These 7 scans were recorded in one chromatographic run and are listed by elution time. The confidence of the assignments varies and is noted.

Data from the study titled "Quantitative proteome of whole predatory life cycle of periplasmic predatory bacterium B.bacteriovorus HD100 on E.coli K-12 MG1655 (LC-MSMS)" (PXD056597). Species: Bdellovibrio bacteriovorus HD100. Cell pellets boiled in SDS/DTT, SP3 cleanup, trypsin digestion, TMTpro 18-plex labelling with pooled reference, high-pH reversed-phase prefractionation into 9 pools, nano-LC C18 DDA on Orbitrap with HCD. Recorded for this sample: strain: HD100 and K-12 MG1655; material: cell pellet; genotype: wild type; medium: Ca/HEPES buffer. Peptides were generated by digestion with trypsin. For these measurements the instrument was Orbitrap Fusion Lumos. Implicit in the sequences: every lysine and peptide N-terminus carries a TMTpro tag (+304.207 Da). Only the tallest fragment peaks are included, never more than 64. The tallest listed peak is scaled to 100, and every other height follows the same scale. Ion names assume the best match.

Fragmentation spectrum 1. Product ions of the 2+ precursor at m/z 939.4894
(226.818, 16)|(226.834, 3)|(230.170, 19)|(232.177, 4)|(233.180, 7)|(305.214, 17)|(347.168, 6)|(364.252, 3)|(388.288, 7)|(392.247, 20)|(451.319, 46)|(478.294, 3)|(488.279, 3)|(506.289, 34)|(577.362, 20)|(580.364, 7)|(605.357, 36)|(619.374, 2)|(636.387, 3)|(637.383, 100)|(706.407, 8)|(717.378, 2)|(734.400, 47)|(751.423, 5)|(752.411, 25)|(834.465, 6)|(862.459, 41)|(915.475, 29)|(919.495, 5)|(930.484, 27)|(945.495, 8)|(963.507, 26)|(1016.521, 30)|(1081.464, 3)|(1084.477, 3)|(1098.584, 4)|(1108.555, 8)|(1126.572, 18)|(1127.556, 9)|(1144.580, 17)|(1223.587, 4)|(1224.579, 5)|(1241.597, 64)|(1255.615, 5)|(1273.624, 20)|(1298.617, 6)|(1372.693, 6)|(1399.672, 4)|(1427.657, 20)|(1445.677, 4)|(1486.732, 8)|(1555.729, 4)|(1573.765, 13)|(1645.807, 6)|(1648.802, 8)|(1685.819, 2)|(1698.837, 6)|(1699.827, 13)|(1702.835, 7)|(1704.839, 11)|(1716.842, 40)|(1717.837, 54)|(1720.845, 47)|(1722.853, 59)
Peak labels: 637.383: y3; 1241.597: b8; 734.400: b4; 451.319: y1; 862.459: b5; 605.357: b3; 506.289: b2; 1016.521: y6; 915.475: y5; 930.484: parent-H2O^2+; 963.507: b6; 752.411: y4; 1427.657: b10; 392.247: b1; 577.362: a3; 1273.624: y8; 1126.572: b7; 305.214: intact tag; 1144.580: y7; 1127.556: y7-NH3; 1486.732: y10; 1108.555: b7-H2O; 706.407: a4; 945.495: b6-H2O; 580.364: y2; 1372.693: y9; 1298.617: b9; 834.465: a5; 1224.579: b8-NH3; 1255.615: y8-H2O; 1399.672: a10; 1223.587: b8-H2O; 364.252: a1; 488.279: b2-H2O; 478.294: a2; 717.378: b4-NH3; 619.374: y3-H2O
Possible identities:
1. SNVEQTYDGEK (0.99)
Modifications: only the fixed ones | Elemental formula: C68[13C]14H130N16[15N]4O29 | Calculated mass: 1876.9664 Da

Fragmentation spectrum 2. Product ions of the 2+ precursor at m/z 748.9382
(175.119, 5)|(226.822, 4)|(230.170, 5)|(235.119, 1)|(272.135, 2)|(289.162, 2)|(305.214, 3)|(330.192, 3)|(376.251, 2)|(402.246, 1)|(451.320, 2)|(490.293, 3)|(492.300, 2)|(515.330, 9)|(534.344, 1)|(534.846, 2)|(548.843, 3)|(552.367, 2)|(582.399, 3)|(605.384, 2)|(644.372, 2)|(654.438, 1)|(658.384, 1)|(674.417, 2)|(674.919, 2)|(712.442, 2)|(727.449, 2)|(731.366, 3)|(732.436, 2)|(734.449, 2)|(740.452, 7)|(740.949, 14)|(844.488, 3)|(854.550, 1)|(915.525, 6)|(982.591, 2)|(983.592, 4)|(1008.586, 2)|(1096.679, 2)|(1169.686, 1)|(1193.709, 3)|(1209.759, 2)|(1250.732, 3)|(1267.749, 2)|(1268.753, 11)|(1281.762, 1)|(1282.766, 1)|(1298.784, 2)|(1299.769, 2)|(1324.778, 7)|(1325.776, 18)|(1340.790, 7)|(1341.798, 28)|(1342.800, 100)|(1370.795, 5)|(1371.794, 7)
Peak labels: 490.293: b2; 305.214: intact tag; 376.251: b1; 552.367: y2; 451.320: y1; 658.384: b4
Possible identities:
1. ANPATWTK (0.90)
Modifications: only the fixed ones | Elemental formula: C56[13C]14H111N13[15N]4O18 | Calculated mass: 1495.8644 Da

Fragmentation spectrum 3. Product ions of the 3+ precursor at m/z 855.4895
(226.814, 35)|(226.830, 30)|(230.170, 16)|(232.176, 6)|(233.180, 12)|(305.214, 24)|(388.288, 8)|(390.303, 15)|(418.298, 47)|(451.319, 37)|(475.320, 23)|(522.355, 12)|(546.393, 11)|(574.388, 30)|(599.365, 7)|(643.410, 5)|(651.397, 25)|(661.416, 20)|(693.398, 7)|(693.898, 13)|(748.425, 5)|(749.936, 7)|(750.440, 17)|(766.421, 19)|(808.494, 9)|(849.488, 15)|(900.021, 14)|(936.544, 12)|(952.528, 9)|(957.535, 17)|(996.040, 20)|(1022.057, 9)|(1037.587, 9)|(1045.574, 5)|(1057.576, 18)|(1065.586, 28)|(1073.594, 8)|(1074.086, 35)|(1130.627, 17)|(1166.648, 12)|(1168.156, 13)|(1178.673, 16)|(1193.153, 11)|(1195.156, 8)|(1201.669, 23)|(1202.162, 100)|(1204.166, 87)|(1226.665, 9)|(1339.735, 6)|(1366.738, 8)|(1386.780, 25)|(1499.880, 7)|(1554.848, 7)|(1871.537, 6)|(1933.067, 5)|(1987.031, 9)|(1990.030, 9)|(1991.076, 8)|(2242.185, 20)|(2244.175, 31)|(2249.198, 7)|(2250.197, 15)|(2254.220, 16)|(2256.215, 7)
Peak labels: 418.298: b1; 451.319: y1; 1074.086: y14^2+; 574.388: b3; 1065.586: b7; 1386.780: y7; 651.397: y3; 305.214: intact tag; 475.320: b2; 996.040: y12^2+; 661.416: b4; 766.421: y4; 1057.576: b14^2+; 750.440: y8^2+; 957.535: b12^2+; 1178.673: b8; 390.303: a1; 849.488: parent-H2O^3+; 900.021: b11^2+; 693.898: y7^2+; 936.544: b6; 522.355: y2; 546.393: a3; 808.494: b5; 1037.587: a7; 952.528: y11^2+; 1022.057: b13^2+; 1991.076: y12; 1366.738: b10; 1499.880: y8; 643.410: b4-H2O; 1045.574: y13^2+
Possible identities:
1. IGVSFQELGMKDEAK (0.99)
Modifications: only the fixed ones | Elemental formula: C96[13C]21H193N21[15N]6O33S | Calculated mass: 2563.4501 Da

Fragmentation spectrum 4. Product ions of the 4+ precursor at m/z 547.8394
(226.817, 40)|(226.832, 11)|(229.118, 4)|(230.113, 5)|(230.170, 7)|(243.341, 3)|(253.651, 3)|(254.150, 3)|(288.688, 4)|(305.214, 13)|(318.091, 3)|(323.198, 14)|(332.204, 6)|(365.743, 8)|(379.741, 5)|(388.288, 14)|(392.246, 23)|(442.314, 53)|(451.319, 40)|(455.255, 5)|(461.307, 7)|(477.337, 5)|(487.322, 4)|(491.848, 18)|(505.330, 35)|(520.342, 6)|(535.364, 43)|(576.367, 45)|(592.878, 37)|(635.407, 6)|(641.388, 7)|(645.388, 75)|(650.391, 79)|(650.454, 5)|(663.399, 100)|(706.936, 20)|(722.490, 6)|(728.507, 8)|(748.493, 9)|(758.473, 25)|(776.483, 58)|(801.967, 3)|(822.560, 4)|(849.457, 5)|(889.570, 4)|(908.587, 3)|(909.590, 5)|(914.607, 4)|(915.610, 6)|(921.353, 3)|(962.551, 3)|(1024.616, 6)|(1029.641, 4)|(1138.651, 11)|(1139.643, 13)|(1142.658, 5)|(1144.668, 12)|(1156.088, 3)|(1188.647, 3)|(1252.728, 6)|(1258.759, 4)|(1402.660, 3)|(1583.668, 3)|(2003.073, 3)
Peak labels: 663.399: b4; 650.391: y6^2+; 645.388: b4-H2O; 776.483: b5; 442.314: y2^2+; 576.367: b3; 535.364: y4^2+; 451.319: y1; 592.878: y5^2+; 505.330: b2; 758.473: b5-H2O; 392.246: b1; 706.936: y7^2+; 491.848: y3^2+; 305.214: intact tag; 748.493: a5; 641.388: y6-H2O^2+; 635.407: a4; 477.337: a2; 889.570: b6; 487.322: b2-H2O; 229.118: internal-ID; 1188.647: b9-H2O; 318.091: internal-DDS
Possible identities:
1. SIASLIDDSVKK (0.99)
Modifications: only the fixed ones | Elemental formula: C79[13C]21H173N17[15N]6O29 | Calculated mass: 2187.3296 Da

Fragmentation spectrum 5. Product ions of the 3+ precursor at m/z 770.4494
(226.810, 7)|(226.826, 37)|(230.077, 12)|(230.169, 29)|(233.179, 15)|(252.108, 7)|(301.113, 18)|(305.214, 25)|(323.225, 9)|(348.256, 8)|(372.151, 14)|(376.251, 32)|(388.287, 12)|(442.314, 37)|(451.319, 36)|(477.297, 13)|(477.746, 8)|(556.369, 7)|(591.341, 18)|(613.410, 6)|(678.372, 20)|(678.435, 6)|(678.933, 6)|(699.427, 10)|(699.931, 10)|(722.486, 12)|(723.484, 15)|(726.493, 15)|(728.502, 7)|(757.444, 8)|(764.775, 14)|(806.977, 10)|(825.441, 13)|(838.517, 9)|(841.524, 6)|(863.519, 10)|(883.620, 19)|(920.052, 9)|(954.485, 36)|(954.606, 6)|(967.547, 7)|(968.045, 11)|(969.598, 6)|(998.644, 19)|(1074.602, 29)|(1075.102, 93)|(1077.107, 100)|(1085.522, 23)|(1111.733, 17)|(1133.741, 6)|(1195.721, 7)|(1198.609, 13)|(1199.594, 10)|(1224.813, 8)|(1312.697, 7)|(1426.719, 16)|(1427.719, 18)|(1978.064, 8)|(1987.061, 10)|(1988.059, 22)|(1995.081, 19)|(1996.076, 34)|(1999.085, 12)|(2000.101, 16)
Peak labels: 442.314: y2^2+; 954.485: b6; 451.319: y1; 376.251: b1; 305.214: intact tag; 1085.522: b7; 678.372: b4; 883.620: y2; 998.644: y3; 1427.719: b10 isotope; 591.341: b3; 1111.733: y4; 1426.719: b10; 764.775: parent-NH3^3+; 825.441: b5; 1198.609: b8; 477.297: b2; 968.045: y11^2+ isotope; 348.256: a1; 1224.813: y5; 556.369: y4^2+; 967.547: y11^2+; 678.933: y6^2+ isotope; 678.435: y6^2+
Possible identities:
1. ATNSFEMLLDKK (0.60)
2. ATNSFEMILDKK (0.35)
The I/L forms fit the peaks equally well.

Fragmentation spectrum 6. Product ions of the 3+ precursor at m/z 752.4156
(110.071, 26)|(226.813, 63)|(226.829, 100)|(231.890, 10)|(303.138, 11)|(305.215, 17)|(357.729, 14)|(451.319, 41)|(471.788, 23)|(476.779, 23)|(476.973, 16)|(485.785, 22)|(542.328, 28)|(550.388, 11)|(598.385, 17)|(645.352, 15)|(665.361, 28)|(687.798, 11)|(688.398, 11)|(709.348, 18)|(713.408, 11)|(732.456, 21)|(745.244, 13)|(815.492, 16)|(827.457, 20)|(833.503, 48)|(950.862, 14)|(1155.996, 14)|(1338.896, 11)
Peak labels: 833.503: b5; 451.319: y1; 665.361: b9^2+; 542.328: b7^2+; 110.071: H immonium; 476.779: b6-H2O^2+; 485.785: b6^2+; 732.456: b4; 827.457: y4; 305.215: intact tag; 598.385: y2; 815.492: b5-H2O; 713.408: y3
Possible identities:
1. LNISTHLMDVNDFK (0.99)
Modifications: only the fixed ones | Elemental formula: C88[13C]14H165N21[15N]4O29S | Calculated mass: 2254.2277 Da

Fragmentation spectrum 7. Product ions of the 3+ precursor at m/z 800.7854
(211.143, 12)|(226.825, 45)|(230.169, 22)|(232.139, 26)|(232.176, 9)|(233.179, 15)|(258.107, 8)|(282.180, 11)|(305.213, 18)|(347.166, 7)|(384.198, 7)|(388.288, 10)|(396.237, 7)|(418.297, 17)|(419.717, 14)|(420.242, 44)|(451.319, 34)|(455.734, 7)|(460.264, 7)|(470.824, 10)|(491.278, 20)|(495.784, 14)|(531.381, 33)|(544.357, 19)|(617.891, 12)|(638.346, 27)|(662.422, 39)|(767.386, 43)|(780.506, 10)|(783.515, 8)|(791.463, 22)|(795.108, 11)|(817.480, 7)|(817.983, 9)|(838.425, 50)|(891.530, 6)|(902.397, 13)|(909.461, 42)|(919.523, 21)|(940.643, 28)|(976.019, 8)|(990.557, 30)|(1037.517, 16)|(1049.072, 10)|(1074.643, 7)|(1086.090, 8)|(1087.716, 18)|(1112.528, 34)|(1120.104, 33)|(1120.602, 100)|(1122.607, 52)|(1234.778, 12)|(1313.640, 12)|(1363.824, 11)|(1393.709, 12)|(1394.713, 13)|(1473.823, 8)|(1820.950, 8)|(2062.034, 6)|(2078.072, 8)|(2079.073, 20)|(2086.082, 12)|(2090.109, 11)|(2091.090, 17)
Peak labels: 838.425: b5; 420.242: b1; 767.386: b4; 909.461: b6; 451.319: y1; 940.643: y3; 638.346: b3; 491.278: b2; 544.357: y4^2+; 305.213: intact tag; 1087.716: y4; 1037.517: b7; 1234.778: y5; 1313.640: b9; 617.891: y5^2+; 1363.824: y6; 795.108: parent-NH3^3+; 470.824: y3^2+; 817.983: y9^2+ isotope; 817.480: y9^2+
Possible identities:
1. DAFEAAQEFFGKK (0.99)
Modifications: only the fixed ones | Elemental formula: C93[13C]21H173N19[15N]6O30 | Calculated mass: 2399.3307 Da